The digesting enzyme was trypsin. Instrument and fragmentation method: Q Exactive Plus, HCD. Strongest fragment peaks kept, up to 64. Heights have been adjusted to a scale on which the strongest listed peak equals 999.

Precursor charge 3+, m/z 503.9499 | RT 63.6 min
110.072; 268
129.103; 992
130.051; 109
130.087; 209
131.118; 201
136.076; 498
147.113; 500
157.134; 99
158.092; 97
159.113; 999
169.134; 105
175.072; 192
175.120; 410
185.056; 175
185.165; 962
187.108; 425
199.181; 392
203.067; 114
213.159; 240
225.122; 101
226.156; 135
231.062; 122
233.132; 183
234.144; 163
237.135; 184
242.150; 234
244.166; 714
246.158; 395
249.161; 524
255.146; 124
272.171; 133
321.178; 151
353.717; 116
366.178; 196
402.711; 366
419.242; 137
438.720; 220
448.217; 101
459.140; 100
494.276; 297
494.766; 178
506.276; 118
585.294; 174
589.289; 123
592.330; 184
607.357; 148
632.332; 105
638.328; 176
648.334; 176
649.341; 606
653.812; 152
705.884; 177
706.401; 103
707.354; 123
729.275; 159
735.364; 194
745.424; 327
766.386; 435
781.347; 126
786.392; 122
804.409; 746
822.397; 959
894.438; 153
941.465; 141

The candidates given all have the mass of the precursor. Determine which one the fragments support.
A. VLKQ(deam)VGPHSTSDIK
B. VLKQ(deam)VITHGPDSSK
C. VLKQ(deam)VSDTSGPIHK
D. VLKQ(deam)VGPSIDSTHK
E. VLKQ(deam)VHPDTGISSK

It is E, VLKQ(deam)VHPDTGISSK.

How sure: 0.95
Peak annotations: 110.072 -> imm(H), 129.103 -> y1-18, 130.087 -> y1-17, 147.113 -> y1, 185.165 -> a2, 213.159 -> b2, 234.144 -> y2, 321.178 -> y3, 353.717 -> b6^2, 366.178 -> internal Q(deam)VH, 402.711 -> y8^2, 494.276 -> internal KQ(deam)VH, 585.294 -> y11^2, 592.330 -> y6, 649.341 -> y12^2, 705.884 -> y13^2, 707.354 -> y7, 786.392 -> y8-18, 804.409 -> y8, 941.465 -> y9